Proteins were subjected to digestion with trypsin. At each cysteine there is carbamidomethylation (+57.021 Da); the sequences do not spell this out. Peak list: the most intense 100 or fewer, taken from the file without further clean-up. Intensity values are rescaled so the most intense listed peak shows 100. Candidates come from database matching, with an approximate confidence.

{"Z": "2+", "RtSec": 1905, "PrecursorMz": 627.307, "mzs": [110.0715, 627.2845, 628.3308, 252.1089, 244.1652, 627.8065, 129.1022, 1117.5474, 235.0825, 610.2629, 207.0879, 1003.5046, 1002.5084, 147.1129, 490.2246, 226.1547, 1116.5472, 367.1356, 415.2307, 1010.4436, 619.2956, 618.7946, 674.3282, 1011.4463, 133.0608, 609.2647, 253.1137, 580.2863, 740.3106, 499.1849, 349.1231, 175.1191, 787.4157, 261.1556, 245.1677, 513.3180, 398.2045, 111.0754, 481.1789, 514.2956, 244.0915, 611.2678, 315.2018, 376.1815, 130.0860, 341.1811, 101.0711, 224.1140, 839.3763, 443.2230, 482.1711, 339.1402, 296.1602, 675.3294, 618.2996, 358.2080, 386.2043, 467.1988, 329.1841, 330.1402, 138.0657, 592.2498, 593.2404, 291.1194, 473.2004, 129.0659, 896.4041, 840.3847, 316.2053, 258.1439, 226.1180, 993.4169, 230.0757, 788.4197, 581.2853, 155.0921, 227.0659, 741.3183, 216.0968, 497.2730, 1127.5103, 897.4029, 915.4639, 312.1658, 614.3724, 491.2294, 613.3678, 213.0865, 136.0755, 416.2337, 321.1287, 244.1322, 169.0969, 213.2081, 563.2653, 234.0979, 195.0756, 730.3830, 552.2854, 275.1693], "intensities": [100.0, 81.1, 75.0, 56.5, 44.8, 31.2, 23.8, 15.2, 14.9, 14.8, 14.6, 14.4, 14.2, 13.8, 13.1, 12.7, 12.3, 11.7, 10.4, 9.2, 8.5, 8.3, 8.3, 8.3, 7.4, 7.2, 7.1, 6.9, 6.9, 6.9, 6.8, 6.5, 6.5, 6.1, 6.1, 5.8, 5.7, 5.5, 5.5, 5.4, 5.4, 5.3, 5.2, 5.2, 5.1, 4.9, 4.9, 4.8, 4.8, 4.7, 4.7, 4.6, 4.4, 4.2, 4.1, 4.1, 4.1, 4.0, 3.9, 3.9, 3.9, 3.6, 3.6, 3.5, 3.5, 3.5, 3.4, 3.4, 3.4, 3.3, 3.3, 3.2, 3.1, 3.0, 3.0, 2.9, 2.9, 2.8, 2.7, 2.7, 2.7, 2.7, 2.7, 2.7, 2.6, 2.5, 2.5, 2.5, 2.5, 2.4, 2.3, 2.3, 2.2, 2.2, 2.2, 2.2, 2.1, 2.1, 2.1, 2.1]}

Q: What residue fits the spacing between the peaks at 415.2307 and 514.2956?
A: The distance between the peaks is 99.0649, which fits the residue mass of valine (V), 99.0684.

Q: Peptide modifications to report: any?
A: No, none to report.

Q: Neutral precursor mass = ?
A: (m/z − 1.00728) × 2 = 1252.599 Da.

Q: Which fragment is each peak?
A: y1 (147.1129), y2 (244.1652), y3 (358.2080), y4 (415.2307), y5 (514.2956), y6 (674.3282), y7 (787.4157), y8 (915.4639), y9 (1002.5084), y10 (1116.5472), b2 (252.1089), b3 (339.1402), b4 (467.1988), b5 (580.2863), b6 (740.3106), b7 (839.3763), b8 (896.4041), b9 (1010.4436), y1-H2O (129.1022), y1-NH3 (130.0860), y2-H2O (226.1547), y3-NH3 (341.1811), y4-NH3 (398.2045), y5-NH3 (497.2730), b2-H2O (234.0979), b2-NH3 (235.0825), b3-H2O (321.1287), b9-NH3 (993.4169), a2 (224.1140), a5 (552.2854), parent-H2O++ (618.2996), parent-NH3++ (618.7946), int. SQ (216.0968), int. SQL (329.1841), int. NSQ (330.1402), int. NSQL (443.2230), immonium Q (101.0711), immonium H (110.0715), immonium H M+1 (111.0754), y2 M+1 (245.1677), b2 M+1 (253.1137), y4 M+1 (416.2337), b5 M+1 (581.2853), parent-NH3++ M+1 (619.2956), y6 M+1 (675.3294), b6 M+1 (741.3183), y7 M+1 (788.4197), b7 M+1 (840.3847), b8 M+1 (897.4029), y9 M+1 (1003.5046), b9 M+1 (1011.4463), y10 M+1 (1117.5474)

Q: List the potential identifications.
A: {"HNSQLCVGNPK": "confident"}